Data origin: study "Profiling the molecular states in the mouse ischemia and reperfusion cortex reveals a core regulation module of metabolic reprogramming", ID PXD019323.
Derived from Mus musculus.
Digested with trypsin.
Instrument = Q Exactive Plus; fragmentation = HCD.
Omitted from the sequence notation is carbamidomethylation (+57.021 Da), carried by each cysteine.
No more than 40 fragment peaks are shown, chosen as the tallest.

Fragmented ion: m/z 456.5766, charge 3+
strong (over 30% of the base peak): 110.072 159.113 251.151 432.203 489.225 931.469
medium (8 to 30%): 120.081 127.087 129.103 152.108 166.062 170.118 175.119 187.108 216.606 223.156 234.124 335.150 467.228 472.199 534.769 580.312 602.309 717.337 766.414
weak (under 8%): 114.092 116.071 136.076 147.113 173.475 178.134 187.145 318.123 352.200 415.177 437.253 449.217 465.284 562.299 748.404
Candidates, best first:
* SVLHK[hydroxyisobutyryl]DIGPCR	probable
Mods: hydroxyisobutyrylation on K5; Chemical formula: C58H98N18O18S; Precursor error: +3.8 ppm; Intensity explained: 81%
Peak identities: a2+ (159.113); y4+ (489.225); imm. H (110.072); internal-LH (251.151); y7+ (931.469); y3+ (432.203); y6+ (717.337); y5+ (602.309); y1+ (175.119); b6+ (766.414); internal-LHK[hydroxyisobutyryl]D (580.312); y8++ (534.769); y2+ (335.150); y3++ (216.606); b2+ (187.108); internal-HK[hydroxyisobutyryl]D (467.228); y4-NH3+ (472.199); internal-LH-CO (223.156); internal-LHK[hydroxyisobutyryl] (465.284); internal-HK[hydroxyisobutyryl] (352.200); b4+ (437.253); y3-NH3+ (415.177); y2-NH3+ (318.123); b6-H2O+ (748.404)